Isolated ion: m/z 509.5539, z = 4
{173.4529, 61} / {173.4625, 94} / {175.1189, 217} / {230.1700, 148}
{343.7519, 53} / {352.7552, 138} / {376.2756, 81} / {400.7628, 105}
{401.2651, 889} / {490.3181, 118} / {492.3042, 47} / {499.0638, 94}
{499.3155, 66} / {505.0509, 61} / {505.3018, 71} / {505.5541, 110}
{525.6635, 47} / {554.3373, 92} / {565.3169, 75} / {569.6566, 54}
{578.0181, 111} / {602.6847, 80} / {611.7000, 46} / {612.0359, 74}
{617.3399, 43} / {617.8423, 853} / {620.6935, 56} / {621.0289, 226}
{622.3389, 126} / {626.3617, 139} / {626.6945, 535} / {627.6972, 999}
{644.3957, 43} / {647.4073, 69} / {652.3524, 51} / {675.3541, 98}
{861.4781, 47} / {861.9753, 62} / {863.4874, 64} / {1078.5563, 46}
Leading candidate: [TMT6plex]-VK[TMT6plex]DGK[TMT6plex]VC[Carbamidomethyl]VSAER
Estimated confidence: confident, 98%
PTMs: a TMT 6/10/11-plex tag on the N-terminus, a TMT 6/10/11-plex tag on K2, a TMT 6/10/11-plex tag on K5 and carbamidomethylation on C7 | Formula: C79[13C]12H158N21[15N]3O25S | Calculated mass: 2034.1864 Da | Precursor error: +0.0 ppm | Matched intensity: 47% | Bond coverage: 7 of 11 | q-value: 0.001 | Precursor neutral mass: 2034.186 Da | Order not shown by the fragments: G4-C7, V8-S9
Fragment matches: 175.1189 [y(1)] | 230.1700 [cleaved tag] | 343.7519 [b(2)(2+)] | 401.2651 [b(3)(2+)] | 492.3042 [b(7)(3+)] | 505.0509 [parent-H2O(4+)] | 505.3018 [parent-NH3(4+)] | 505.5541 [parent-NH3(4+) M+1] | 554.3373 [b(9)(3+)] | 569.6566 [y(11)(3+)] | 578.0181 [b(10)(3+)] | 617.8423 [y(9)(2+)] | 621.0289 [b(11)(3+)] | 675.3541 [y(10)(2+)]

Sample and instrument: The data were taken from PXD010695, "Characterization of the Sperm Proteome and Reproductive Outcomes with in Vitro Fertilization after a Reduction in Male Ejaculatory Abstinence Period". The sample material stems from Homo sapiens. Protease for the digest: trypsin. Mass spectrometer Orbitrap Fusion, fragmentation HCD.